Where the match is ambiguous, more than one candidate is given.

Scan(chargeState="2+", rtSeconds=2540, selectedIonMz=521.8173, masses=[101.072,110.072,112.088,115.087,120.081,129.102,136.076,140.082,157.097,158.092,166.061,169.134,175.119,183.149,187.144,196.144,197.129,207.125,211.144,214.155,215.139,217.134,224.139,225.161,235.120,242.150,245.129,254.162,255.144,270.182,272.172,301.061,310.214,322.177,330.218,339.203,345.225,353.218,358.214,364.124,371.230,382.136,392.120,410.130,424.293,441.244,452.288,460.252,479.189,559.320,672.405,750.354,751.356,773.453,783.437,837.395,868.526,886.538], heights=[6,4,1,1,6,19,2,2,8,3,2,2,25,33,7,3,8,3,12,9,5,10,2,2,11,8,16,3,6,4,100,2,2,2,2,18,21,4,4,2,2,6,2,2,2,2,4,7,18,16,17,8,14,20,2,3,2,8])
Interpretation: GVLTLVDGIR
Posterior probability: 99%
Other contenders: none found
PTMs: none
Elemental formula: C46H83N13O14
Error: +1.7 ppm
Matched peaks: 175.119 = y1 +R; 345.225 = y3 +GI; 460.252 = y4 +D; 559.320 = y5 +V; 672.405 = y6 +L; 773.453 = y7 +T; 886.538 = y8 +L; 157.097 = b2 +GV; 270.182 = b3 +L; 371.230 = b4 +T; 158.092 = y1-NH3; 353.218 = b4-H2O; 129.102 = a2; 112.088 = imm(R-NH3)

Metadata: Cleaved with trypsin. Acquisition instrument: Q Exactive.